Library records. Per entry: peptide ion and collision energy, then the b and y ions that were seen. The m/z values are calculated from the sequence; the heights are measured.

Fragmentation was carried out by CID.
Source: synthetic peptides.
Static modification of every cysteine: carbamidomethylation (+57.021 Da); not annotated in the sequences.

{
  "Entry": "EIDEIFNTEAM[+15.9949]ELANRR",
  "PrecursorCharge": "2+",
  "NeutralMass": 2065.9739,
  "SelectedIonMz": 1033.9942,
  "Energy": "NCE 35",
  "peaks": [[758.427, 222, "y6"], [790.896, 222, "y13^2"], [855.417, 999, "y14^2"], [912.931, 111, "y15^2"], [969.473, 444, "y16^2"], [976.499, 222, "y8"]]
}

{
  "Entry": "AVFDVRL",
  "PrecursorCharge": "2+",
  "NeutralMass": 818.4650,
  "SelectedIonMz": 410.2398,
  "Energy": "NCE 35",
  "peaks": [[171.113, 270, "b2"], [288.203, 20, "y2"], [318.181, 50, "b3"], [325.187, 180, "y5^2"], [344.692, 40, "b6^2"], [374.721, 10, "y6^2"], [387.271, 60, "y3"], [433.208, 20, "b4"], [502.298, 110, "y4"], [649.367, 999, "y5"], [688.378, 40, "b6"]]
}

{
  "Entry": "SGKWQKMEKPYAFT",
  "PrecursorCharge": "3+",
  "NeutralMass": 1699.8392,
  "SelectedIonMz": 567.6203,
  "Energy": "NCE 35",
  "peaks": [[267.134, 30, "y2"], [273.156, 10, "b3"], [358.198, 10, "b6^2"], [423.718, 30, "b7^2"], [459.235, 30, "b4"], [488.239, 50, "b8^2"], [493.736, 40, "y8^2"], [552.287, 60, "b9^2"], [557.784, 50, "y9^2"], [587.294, 20, "b5"], [682.345, 50, "b11^2"], [715.389, 120, "b6"], [717.864, 360, "b12^2"], [726.382, 20, "y6"], [791.398, 999, "b13^2"], [855.425, 20, "y7"], [975.472, 20, "b8"], [986.465, 20, "y8"]]
}

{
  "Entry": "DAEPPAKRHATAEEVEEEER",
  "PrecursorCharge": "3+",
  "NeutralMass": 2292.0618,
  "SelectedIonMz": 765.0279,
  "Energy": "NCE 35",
  "peaks": [[304.162, 111, "y2"], [433.204, 28, "y3"], [562.247, 55, "y4"], [687.842, 55, "b13^2"], [691.289, 139, "y5"], [714.815, 55, "y12^2"], [790.358, 83, "y6"], [792.866, 83, "y13^2"], [801.897, 55, "b15^2"], [856.914, 55, "y14^2"], [866.418, 83, "b16^2"], [892.432, 83, "y15^2"], [919.400, 83, "y7"], [930.940, 55, "b17^2"], [940.958, 277, "y16^2"], [989.485, 999, "y17^2"], [995.461, 250, "b18^2"], [1048.443, 55, "y8"], [1054.006, 55, "y18^2"], [1059.982, 55, "b19^2"], [1119.480, 55, "y9"], [1220.528, 55, "y10"]]
}